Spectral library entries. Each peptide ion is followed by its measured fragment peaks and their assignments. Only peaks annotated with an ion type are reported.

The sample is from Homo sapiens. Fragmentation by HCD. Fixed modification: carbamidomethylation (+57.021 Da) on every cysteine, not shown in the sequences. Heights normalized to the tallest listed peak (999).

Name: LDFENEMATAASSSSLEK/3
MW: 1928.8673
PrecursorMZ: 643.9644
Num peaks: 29
102.055 141 imm(E)
104.053 387 imm(M)
115.087 109 int AA-CO
120.081 958 imm(F)
129.102 773 y1-H2O
130.086 132 y1-NH3
143.082 119 int AA
145.097 194 int AT-CO
147.113 234 y1
155.082 119 int AT-H2O
173.092 180 int AT
201.124 396 a2
229.118 360 b2
244.092 196 int EN
258.145 113 y2-H2O
276.155 122 y2
277.117 107 int FE
389.239 135 y3
476.268 113 y4
563.308 242 y5
650.335 413 y6
731.286 122 b6-NH3
737.368 999 y7
748.314 362 b6
790.399 114 y8-H2O
808.406 900 y8
950.386 107 b8
980.492 290 y10
1034.412 118 b9-NH3
Certainty: 99%